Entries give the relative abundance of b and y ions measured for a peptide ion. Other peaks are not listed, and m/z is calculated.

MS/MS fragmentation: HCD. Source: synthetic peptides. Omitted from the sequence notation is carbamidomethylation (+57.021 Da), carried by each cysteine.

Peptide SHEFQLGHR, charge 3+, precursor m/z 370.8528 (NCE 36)
(156.59, 15) "y2^2"
(175.12, 69) "y1"
(185.10, 8) "y3^2"
(225.10, 100) "b2"
(312.18, 18) "y2"
(354.14, 97) "b3"
(369.20, 85) "y3"
(482.28, 27) "y4"
(501.21, 21) "b4"
(610.34, 3) "y5"
(629.27, 1) "b5"

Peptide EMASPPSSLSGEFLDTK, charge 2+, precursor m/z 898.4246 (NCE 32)
(147.11, 7) "y1"
(248.16, 22) "y2"
(261.09, 15) "b2"
(332.13, 9) "b3"
(363.19, 7) "y3"
(476.27, 4) "y4"
(623.34, 9) "y5"
(640.82, 12) "y12^2"
(689.35, 100) "y13^2"
(809.40, 8) "y7"
(896.44, 16) "y8"
(1009.52, 7) "y9"
(1096.55, 9) "y10"
(1183.58, 12) "y11"
(1280.64, 30) "y12"
(1377.69, 41) "y13"
(1464.72, 4) "y14"
(1535.76, 2) "y15"

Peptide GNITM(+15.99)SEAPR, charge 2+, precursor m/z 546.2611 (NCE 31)
(172.07, 69) "b2"
(175.12, 5) "y1"
(272.17, 27) "y2"
(285.16, 15) "b3"
(343.21, 28) "y3"
(353.66, 6) "y6^2"
(386.20, 12) "b4"
(404.19, 23) "y7^2"
(460.73, 8) "y8^2"
(472.25, 14) "y4"
(533.24, 2) "b5"
(559.28, 65) "y5"
(706.32, 56) "y6"
(807.37, 100) "y7"
(920.45, 11) "y8"

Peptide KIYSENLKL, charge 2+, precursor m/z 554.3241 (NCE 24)
(132.10, 6) "y1"
(242.19, 24) "b2"
(260.20, 21) "y2"
(373.28, 3) "y3"
(405.25, 10) "b3"
(487.32, 4) "y4"
(488.78, 17) "b8^2"
(492.28, 1) "b4"
(616.37, 3) "y5"
(621.32, 6) "b5"
(703.40, 18) "y6"
(735.37, 17) "b6"
(848.45, 99) "b7"
(866.46, 100) "y7"
(976.55, 11) "b8"
(979.55, 61) "y8"

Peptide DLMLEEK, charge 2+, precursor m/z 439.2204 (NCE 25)
(147.11, 2) "y1"
(229.12, 32) "b2"
(276.16, 10) "y2"
(325.16, 5) "y5^2"
(360.16, 5) "b3"
(381.71, 3) "y6^2"
(405.20, 8) "y3"
(518.28, 37) "y4"
(649.32, 100) "y5"